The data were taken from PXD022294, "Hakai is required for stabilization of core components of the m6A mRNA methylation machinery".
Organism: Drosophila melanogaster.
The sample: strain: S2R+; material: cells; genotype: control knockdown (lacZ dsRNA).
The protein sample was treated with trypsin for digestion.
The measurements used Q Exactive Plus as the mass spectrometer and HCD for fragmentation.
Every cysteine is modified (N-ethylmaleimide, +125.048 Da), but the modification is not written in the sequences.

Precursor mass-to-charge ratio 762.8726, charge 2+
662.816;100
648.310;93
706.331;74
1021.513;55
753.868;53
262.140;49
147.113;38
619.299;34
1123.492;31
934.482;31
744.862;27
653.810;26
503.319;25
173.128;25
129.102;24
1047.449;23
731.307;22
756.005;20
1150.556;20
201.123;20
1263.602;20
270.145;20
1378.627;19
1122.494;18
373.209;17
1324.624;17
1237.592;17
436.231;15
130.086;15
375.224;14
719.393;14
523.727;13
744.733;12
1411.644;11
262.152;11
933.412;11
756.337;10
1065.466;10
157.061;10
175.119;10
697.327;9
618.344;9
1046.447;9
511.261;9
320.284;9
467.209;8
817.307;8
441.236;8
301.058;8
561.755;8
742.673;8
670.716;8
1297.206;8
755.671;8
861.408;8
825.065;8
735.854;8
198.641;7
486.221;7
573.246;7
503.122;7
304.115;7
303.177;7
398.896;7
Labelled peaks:
y1	147.113
y2	262.140
y3	375.224
y4	503.319
y5	618.344
y6	719.393
y8	934.482
y9	1021.513
y9^2	511.261
y10	1150.556
y11	1237.592
y11^2	619.299
y12	1324.624
y12^2	662.816
y13	1411.644
y13^2	706.331
b2	201.123
b12	1263.602
b13	1378.627
y1-H2O	129.102
y1-NH3	130.086
y12-H2O^2	653.810
y13-H2O^2	697.327
b3-H2O	270.145
b5-H2O	486.221
b6-H2O	573.246
a2	173.128
precursor-H2O^2	753.868
int. SSE	304.115
Candidate: LSSSESSQTDKIDK
Reliability: 99%
Modifications: none
Monoisotopic mass: 1523.7315 Da
Error: -0.6 ppm
From protein: Golgi microtubule-associated protein, isoform D (Gmap, A0A4D6K5M0)
Position in protein: 1206-1219
Taxon: Drosophila melanogaster